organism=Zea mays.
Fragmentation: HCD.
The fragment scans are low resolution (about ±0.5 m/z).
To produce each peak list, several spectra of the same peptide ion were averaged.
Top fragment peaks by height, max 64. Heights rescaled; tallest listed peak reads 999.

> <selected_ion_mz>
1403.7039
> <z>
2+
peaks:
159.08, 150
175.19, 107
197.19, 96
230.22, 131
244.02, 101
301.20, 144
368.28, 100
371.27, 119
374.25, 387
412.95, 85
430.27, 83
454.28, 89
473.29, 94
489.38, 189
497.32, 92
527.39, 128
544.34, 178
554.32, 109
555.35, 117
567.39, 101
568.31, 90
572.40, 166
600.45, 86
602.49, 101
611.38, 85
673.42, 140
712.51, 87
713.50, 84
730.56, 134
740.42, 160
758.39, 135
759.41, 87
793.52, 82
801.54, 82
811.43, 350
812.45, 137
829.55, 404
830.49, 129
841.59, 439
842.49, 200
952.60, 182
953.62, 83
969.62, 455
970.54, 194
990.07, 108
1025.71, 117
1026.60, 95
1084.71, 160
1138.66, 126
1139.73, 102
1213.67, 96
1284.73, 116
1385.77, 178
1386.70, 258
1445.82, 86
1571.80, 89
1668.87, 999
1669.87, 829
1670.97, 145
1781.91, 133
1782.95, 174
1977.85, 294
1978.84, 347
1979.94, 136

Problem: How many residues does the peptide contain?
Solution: It has 29 residues.

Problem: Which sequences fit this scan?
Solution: TGAVGWGEAPVLPSVTAEDQPAALDAAGR
Confidence in the match: firm

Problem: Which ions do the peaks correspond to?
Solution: y1 175.19; y4 374.25; y5 489.38; y6 602.49; y7 673.42; y9 841.59; y10 969.62; y11 1084.71; y12 1213.67; y13 1284.73; y14 1385.77; y16 1571.80; y17 1668.87; y18 1781.91; b3 230.22; b6 572.40; b8 758.39; b9 829.55; b12 1138.66; y10-17 952.60; b5-18 368.28; b6-18 554.32; b6-17 555.35; b7-18 611.38; b8-18 740.42; b9-18 811.43; a4 301.20; a6 544.34; a9 801.54; b8 iso1 759.41; b9-18 iso1 812.45; b9 iso1 830.49; y9 iso1 842.49; y10-17 iso1 953.62; y10 iso1 970.54; b12 iso1 1139.73; y17 iso1 1669.87; y18 iso1 1782.95

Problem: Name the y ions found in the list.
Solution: y1, y4, y5, y6, y7, y9, y10, y11, y12, y13, y14, y16, y17 and y18.